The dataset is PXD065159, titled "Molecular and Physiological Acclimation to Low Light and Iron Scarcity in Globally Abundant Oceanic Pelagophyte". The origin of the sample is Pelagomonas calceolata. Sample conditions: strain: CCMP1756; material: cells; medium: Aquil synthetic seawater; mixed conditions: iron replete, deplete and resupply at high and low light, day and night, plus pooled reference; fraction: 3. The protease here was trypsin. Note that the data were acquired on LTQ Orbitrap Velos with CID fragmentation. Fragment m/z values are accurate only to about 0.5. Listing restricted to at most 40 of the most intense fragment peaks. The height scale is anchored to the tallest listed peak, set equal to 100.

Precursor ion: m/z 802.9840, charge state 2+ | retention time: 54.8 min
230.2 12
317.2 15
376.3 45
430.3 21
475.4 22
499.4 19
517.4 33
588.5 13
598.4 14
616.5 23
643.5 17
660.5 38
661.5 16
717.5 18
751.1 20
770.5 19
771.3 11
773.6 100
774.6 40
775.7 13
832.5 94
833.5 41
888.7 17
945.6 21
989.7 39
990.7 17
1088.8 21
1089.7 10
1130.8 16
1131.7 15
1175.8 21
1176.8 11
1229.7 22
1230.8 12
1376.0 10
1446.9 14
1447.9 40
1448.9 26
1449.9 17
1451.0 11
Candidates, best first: {"(+229.16)-SLSVTDLGQVK(+229.16)": "confident, 99%"}
Calculated mass: 1603.9551 Da; Precursor mass error: -1.0 ppm; Cleavages seen: 9 of 10; Source protein: Phospholipid-transporting ATPase (PECAL_5P22250, A0A8J2T0X8); Protein positions: 451-461; Neutral mass: 1603.953 Da; Residues whose order the peaks leave open: G8-Q9
Explained peaks: {"y1": 376.3, "y2": 475.4, "y4": 660.5, "y5": 773.6, "y6": 888.7, "y7": 989.7, "y8": 1088.8, "y9": 1175.8, "b1": 317.2, "b2": 430.3, "b3": 517.4, "b4": 616.5, "b5": 717.5, "b6": 832.5, "b7": 945.6, "b9": 1130.8, "b10": 1229.7, "y4-NH3": 643.5, "b3-H2O": 499.4, "b4-H2O": 598.4, "a4 or y9^2": 588.5, "y4 iso1": 661.5, "y5 iso1": 774.6, "b6 iso1": 833.5, "y7 iso1": 990.7, "y8 iso1": 1089.7, "b9 iso1": 1131.7, "y9 iso1": 1176.8, "b10 iso1": 1230.8}